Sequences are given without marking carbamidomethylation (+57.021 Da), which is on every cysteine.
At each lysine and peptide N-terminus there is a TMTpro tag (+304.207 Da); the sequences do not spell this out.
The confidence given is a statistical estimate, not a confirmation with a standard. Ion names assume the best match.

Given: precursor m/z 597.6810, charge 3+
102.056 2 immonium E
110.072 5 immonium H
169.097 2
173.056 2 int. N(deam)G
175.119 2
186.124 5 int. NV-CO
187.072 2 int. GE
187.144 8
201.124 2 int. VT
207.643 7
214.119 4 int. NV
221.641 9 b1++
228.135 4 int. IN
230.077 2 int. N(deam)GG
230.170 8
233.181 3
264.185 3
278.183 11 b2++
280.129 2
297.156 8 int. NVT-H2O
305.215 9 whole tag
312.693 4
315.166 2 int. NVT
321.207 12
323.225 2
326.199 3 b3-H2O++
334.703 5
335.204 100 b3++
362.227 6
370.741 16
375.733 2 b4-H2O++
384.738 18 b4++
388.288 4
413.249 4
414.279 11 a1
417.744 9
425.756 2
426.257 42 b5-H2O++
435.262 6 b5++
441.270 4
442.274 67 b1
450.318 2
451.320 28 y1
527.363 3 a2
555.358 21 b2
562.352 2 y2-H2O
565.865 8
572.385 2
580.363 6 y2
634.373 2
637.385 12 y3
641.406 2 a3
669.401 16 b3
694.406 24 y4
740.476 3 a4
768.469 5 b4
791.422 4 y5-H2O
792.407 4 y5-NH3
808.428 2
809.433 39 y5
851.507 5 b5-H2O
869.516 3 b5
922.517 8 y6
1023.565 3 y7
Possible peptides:
1. HINVTIN(deam)GGEK (99%)
PTMs: deamidation on N7 | Chemical formula: C66[13C]14H133N17[15N]4O24 | Monoisotopic mass: 1790.0183 Da | Precursor mass error: +1.6 ppm | Bond coverage: 10 of 10 | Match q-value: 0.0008 | Source protein: Multidrug resistance-associated protein 1 (ABCC1, P33527) | Location: 1312-1322 | Species: Homo sapiens | Observed mass: 1790.021 Da

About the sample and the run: Recorded for this sample: organism: Homo sapiens; influenza A virus; strain: A549; material: cells; fraction: F14. The sample was digested using trypsin. MS/MS fragmentation: HCD.